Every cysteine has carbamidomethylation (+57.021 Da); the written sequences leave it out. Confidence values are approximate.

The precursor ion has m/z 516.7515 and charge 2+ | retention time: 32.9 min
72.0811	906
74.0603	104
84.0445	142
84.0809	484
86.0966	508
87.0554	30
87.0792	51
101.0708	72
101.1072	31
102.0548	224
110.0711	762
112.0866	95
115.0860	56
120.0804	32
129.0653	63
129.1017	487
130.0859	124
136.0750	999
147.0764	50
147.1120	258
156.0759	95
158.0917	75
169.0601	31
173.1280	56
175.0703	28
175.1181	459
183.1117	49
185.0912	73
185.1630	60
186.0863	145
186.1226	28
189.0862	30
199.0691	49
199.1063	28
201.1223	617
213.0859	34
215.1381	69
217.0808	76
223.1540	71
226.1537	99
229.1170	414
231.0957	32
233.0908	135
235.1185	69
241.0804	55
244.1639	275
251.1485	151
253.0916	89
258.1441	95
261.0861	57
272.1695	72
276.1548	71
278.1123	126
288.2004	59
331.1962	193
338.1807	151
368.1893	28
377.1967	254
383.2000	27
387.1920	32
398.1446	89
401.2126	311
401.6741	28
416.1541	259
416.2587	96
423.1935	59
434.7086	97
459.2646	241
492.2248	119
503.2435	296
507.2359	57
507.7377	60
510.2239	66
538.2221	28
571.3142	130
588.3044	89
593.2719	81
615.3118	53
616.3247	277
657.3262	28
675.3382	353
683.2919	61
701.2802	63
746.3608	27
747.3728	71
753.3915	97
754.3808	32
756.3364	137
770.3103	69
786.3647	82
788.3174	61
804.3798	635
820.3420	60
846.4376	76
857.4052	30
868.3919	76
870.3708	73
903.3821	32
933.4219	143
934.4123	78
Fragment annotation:
| m/z | ion |
|---|---|
| 72.08 | immonium V |
| 84.04 | immonium E-H2O |
| 86.10 | immonium L/I |
| 87.06 | immonium N |
| 102.05 | immonium E |
| 112.09 | immonium R-NH3 |
| 158.09 | y1-NH3+ |
| 175.12 | y1+ |
| 201.12 | a2+ |
| 229.12 | b2+ |
| 288.20 | y2+ |
| 459.26 | y4+ |
| 588.30 | y5+ |
| 657.33 | y6-H2O+ |
| 675.34 | y6+ |
| 786.36 | y7-H2O+ |
| 804.38 | y7+ |
| 933.42 | y8+ |
Call: VEESEGNLR (0.99)
Modified residues: none; Calculated monoisotopic mass: 1031.4884 Da; Bonds covered: 7 of 8; From protein: Rootletin (Crocc, Q8CJ40); Position in protein: 1710-1718; Organism: Mus musculus; Neutral mass: 1031.488 Da

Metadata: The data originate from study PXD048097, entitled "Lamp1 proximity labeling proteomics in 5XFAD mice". The biological source of the sample is Mus musculus. Experimental condition: treatment: proximity labeling with Lamp1 bait. Proteins were proteolysed with trypsin. Fragmentation by HCD; spectra measured on Q Exactive.